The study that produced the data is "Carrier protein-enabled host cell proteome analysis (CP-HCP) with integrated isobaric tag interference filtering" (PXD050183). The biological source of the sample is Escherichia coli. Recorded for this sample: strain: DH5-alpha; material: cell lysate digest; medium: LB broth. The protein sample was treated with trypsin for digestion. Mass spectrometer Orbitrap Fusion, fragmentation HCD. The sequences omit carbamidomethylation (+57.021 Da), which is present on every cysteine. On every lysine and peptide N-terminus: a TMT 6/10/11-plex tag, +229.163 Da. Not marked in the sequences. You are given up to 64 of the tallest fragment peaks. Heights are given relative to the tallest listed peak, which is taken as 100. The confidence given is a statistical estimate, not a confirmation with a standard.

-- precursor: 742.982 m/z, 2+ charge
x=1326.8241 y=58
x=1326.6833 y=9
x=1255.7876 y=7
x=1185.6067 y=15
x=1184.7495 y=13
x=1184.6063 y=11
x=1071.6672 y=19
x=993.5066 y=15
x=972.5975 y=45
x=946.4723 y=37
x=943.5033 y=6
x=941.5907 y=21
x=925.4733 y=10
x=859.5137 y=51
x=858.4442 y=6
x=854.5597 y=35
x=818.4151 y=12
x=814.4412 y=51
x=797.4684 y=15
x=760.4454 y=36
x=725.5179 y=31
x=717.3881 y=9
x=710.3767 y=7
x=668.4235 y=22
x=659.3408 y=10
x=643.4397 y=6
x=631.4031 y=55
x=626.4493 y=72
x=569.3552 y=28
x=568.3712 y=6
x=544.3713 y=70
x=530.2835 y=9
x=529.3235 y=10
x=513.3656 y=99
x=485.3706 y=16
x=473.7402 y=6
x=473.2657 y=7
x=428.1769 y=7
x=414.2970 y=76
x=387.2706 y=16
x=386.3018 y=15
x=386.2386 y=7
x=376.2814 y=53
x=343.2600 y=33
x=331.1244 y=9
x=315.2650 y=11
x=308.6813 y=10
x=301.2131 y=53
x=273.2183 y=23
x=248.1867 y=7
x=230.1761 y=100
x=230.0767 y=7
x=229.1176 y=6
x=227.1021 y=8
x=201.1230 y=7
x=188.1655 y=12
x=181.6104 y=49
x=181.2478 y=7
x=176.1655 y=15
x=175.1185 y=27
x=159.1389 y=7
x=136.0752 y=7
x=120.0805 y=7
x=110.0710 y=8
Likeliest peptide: ALVIVESPAK (99%)
Matched intensity: 51%; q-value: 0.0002; Protein match: DNA topoisomerase 1 (topA, P06612); Residues: 4-13; Taxon: Escherichia coli; Observed mass: 1483.949 Da
Peak annotations: 273.22 -> a1, 301.21 -> b1, 376.28 -> y1, 386.30 -> a2, 414.30 -> b2, 485.37 -> a3, 513.37 -> b3, 544.37 -> y3, 626.45 -> b4, 631.40 -> y4, 725.52 -> b5, 760.45 -> y5, 854.56 -> b6, 859.51 -> y6, 941.59 -> b7, 972.60 -> y7, 1071.67 -> y8, 1184.75 -> y9